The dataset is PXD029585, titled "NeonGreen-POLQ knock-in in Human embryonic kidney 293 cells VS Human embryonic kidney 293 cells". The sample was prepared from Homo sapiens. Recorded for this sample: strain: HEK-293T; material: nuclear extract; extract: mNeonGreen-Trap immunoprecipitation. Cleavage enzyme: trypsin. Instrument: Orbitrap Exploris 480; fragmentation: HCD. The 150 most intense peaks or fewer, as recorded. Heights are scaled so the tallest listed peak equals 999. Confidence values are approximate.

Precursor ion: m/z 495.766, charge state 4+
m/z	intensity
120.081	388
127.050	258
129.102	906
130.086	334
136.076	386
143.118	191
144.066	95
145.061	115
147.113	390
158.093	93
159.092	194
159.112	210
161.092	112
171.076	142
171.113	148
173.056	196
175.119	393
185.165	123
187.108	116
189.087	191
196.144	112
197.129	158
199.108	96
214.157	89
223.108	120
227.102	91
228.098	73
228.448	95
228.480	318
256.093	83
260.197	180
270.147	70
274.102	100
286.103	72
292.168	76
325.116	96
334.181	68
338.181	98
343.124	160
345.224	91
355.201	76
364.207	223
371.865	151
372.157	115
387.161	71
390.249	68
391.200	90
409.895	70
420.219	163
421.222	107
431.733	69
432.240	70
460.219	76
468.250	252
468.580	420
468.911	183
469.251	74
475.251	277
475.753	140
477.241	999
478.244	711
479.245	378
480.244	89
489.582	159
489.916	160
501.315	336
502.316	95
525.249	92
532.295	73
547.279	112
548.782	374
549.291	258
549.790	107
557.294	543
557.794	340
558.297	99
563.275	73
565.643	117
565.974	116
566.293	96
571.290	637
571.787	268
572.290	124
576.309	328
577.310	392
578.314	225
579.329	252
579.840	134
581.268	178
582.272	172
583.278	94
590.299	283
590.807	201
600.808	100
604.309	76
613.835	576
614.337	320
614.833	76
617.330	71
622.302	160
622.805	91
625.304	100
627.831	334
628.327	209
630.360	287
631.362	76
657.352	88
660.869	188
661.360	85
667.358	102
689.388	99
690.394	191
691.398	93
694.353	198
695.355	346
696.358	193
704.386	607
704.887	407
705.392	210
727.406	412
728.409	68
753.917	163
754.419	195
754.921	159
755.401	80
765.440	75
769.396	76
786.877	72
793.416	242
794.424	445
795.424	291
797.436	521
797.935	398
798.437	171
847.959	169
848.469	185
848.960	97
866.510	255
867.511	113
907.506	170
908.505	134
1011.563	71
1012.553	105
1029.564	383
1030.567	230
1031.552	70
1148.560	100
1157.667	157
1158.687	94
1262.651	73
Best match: IGDTSVSYKYTSRYVLK - 0.99
Modified residues: none
Calculated mass: 1979.0364 Da
Bond coverage: 11 of 16
Source protein: Lamin-B1 (LMNB1, P20700)
Protein positions: 475-491
Taxon: Homo sapiens
Residues whose order the peaks leave open: I1-G2, T11-V15
Peak identities:
129.10 → y1-H2O
704.39 → y11++
797.44 → y13++
704.89 → y11++ iso1
797.94 → y13++ iso1
147.11 → y1
136.08 → immonium Y
1029.56 → y8
130.09 → y1-NH3
866.51 → y7
1030.57 → y8 iso1
705.39 → y11++ iso2
754.42 → y12++ iso1
143.12 → a2
660.87 → y10++
260.20 → y2
798.44 → y13++ iso2
847.96 → y14++
753.92 → y12++
754.92 → y12++ iso2
1157.67 → y9
171.11 → b2
565.64 → y14+++
565.97 → y14+++ iso1
867.51 → y7 iso1
1012.55 → y8-NH3
274.10 → GDT internal
480.24 → KYTS internal
256.09 → GDT-H2O internal
1011.56 → y8-H2O
Probably co-isolated: SQIHDIVLVGGSTR, charge 3, m/z 494.61; its peaks: y1 175.12, y4 420.22, y5 477.24, y6 576.31, b5 581.27, b6 694.35, b7 793.42